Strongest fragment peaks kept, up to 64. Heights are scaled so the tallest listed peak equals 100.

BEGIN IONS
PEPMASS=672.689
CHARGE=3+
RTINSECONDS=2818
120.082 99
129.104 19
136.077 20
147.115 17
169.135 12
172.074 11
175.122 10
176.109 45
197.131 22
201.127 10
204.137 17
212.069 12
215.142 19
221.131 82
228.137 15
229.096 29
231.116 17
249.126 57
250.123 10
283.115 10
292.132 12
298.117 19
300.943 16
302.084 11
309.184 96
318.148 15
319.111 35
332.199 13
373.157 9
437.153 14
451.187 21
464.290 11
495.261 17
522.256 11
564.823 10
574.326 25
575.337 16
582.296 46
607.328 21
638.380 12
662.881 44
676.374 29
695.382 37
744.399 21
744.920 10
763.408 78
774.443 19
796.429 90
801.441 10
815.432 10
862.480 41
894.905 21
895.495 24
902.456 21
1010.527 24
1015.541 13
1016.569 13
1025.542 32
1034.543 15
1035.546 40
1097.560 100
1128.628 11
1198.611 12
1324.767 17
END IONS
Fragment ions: y_1 (175.122) | y_5 (607.328) | y_7 (815.432) | y_8 (902.456) | y_9 (1015.541) | y_10 (1128.628) | y_10^2 (564.823) | y_12 (1324.767) | y_12^2 (662.881) | y_13^2 (744.399) | y_14^2 (801.441) | b_2 (229.096) | b_2-NH3 (212.069) | b_3-H2O (298.117) | b_10-NH3 (1097.560) | imm Y (136.077)
Likeliest peptide: NNSVNYPVLLSAHPTYAR (confidence 0.99)
Modified residues: none
Monoisotopic mass: 2015.0225 Da
Explained intensity: 22%
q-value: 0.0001
Observed mass: 2015.045 Da
Residues whose order the peaks leave open: S3-V4, P7-V8, A12-H13, P14-A17
Probably co-isolated: FTSDVTLSYQGK (2+), giving y_1 (147.115) | y_2 (204.137) | b_2 (249.126) | y_3 (332.199) | b_4 (451.187) | y_4 (495.261) | y_5 (582.296) | y_6 (695.382) | y_7 (796.429) | y_8 (895.495) | y_9 (1010.527) | y_11 (1198.611)

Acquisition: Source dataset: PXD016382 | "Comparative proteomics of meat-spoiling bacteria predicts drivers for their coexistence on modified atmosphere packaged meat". Conditions of this sample: material: bacterial cells; medium: meat simulation medium; time: exponential growth phase. The protein sample was treated with trypsin for digestion. Instrument: Q Exactive HF-X, HCD.